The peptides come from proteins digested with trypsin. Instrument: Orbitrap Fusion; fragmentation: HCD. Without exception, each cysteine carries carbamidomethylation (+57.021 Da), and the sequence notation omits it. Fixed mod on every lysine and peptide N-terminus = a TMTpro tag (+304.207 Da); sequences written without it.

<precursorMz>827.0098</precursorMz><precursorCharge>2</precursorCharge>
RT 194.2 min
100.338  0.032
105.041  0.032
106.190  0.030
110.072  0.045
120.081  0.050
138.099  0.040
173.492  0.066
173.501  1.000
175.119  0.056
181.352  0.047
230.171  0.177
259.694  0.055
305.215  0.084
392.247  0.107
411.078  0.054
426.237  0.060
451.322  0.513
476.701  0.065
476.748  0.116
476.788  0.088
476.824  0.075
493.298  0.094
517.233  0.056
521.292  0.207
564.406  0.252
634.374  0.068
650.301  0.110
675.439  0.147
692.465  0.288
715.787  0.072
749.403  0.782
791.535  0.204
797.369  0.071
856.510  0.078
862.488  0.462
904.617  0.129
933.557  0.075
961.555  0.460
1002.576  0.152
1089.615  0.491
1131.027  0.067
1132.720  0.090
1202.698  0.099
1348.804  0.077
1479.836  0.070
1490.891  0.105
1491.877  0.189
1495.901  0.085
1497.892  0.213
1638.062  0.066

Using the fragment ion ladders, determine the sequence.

Precursor neutral mass is 1652.005 Da (m/z 827.0098, charge state 2+).

From the C-terminus, the y series, with water plus one proton (19.018) as its origin:
y1 451.322: +432.304 = K(+304.21)
y2 564.406: +113.084 = L/I
y3 692.465: +128.059 = Q
y4 791.535: +99.070 = V
y5 904.617: +113.082 = L/I
y7 1132.720: +228.103 = a gap (could be D + L/I, or E + V, or M + P, or N + N, in either order)
Last y -> MH+ (whole peptide): 520.29 = a gap (could be D + T, or E + S, after taking off the terminal +304.21, in either order)

b series (read from the N-terminus; start 1.007, a proton):
b1 392.247: +391.240 = S with the terminal +304.21
b2 521.292: +129.045 = E
b3 634.374: +113.082 = L/I
b4 749.403: +115.029 = D
b5 862.488: +113.085 = L/I
b6 961.555: +99.067 = V
b7 1089.615: +128.060 = Q
b8 1202.698: +113.083 = L/I
Remainder from the last b ion to MH+ minus water: 432.30 = K(+304.21)

This spectrum was matched to SEIDLVQIK, which has a computed mass of 1652.001 Da. The ladders do not distinguish L from I.

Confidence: 0.99
Labelled peaks: 451.322 y1 | 564.406 y2 | 692.465 y3 | 791.535 y4 | 904.617 y5 | 1132.720 y7 | 392.247 b1 | 521.292 b2 | 634.374 b3 | 749.403 b4 | 862.488 b5 | 961.555 b6 | 1089.615 b7 | 1202.698 b8 | 675.439 y3-NH3 | 493.298 a2 | 933.557 a6 | 305.215 tag ion